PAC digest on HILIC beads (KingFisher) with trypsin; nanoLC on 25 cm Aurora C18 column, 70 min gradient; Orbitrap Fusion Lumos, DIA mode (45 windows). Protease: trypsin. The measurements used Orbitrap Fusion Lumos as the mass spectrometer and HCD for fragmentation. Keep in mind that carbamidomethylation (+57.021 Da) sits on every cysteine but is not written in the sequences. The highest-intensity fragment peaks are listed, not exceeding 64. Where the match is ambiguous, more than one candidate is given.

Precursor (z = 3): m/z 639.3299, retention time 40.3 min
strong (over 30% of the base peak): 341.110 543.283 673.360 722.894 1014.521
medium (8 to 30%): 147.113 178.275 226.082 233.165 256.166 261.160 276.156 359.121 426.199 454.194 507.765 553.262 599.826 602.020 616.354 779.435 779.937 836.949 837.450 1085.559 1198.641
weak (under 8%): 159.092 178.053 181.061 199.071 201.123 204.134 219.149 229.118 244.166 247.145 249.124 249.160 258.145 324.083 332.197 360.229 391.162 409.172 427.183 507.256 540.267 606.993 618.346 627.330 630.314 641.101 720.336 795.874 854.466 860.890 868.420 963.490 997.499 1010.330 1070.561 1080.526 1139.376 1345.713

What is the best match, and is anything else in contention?
1) ENDLVFLAPERINEEK (99%)

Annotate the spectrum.
673.360 is y11++, 722.894 is y12++, 1014.521 is y8, 341.110 is b3-H2O, 543.283 is y9++, 507.765 is y8++, 599.826 is y10++, 1085.559 is y9, 454.194 is b4-H2O, 359.121 is b3, 226.082 is b2-H2O, 233.165 is internal-FL-CO, 837.450 is y14++ iso1, 261.160 is internal-FL, 147.113 is y1, 836.949 is y14++, 1198.641 is y10, 276.156 is y2, 779.937 is y13++ iso1, 553.262 is b5-H2O, 779.435 is y13++, 247.145 is internal-VF, 201.123 is internal-DL-CO, 360.229 is internal-LVF, 219.149 is internal-VF-CO, 229.118 is internal-DL, 997.499 is y8-NH3, 1345.713 is y11, 258.145 is y2-H2O, 332.197 is internal-FLA

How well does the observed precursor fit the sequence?
Theory gives m/z 639.3302; the error is then -0.4 ppm.